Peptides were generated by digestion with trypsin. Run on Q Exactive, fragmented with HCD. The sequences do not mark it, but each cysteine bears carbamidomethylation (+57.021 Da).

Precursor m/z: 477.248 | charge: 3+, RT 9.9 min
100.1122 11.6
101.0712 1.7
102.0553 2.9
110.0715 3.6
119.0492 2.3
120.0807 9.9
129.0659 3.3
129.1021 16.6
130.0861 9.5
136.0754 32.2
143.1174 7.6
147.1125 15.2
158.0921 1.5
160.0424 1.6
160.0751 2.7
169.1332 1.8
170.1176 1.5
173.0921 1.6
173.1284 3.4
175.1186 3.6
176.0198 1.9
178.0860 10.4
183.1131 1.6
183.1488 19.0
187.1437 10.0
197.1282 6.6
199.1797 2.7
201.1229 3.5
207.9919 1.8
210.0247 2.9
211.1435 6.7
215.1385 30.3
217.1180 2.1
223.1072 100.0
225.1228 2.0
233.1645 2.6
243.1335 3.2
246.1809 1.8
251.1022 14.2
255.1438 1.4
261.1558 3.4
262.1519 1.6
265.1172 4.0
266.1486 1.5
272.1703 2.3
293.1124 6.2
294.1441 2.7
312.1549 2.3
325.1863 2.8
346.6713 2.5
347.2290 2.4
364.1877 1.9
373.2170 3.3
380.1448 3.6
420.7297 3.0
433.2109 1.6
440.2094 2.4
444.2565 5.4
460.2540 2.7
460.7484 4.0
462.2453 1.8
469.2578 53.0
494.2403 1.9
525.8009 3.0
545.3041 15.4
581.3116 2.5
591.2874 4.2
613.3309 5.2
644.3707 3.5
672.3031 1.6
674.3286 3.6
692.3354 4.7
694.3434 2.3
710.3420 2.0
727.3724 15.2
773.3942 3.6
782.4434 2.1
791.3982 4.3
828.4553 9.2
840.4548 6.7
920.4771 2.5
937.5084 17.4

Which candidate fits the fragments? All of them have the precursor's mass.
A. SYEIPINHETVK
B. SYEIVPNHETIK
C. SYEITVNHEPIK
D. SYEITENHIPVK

(A)
b and y ions matched to peaks: 13 for A, 6 for B, 6 for C and 7 for D.

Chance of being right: 0.99
Matched peaks: 147.1125 is y1, 246.1809 is y2, 347.2290 is y3, 613.3309 is y5, 727.3724 is y6, 364.1877 is y6++, 840.4548 is y7, 420.7297 is y7++, 937.5084 is y8, 469.2578 is y8++, 525.8009 is y9++, 251.1022 is b2, 380.1448 is b3, 129.1021 is y1-H2O, 130.0861 is y1-NH3, 710.3420 is y6-NH3, 920.4771 is y8-NH3, 460.2540 is y8-H2O++, 460.7484 is y8-NH3++, 581.3116 is y10-H2O++, 223.1072 is a2, 173.1284 is int. TV-CO, 183.1131 is int. TV-H2O, 183.1488 is int. IP-CO, 201.1229 is int. TV, 211.1435 is int. IP, 215.1385 is int. EI-CO, 225.1228 is int. EI-H2O, 243.1335 is int. EI, 265.1172 is int. YE-CO, 293.1124 is int. YE, 325.1863 is int. PIN, 462.2453 is int. PINH, 591.2874 is int. PINHE, 692.3354 is int. PINHET, 102.0553 is E immonium, 110.0715 is H immonium, 136.0754 is Y immonium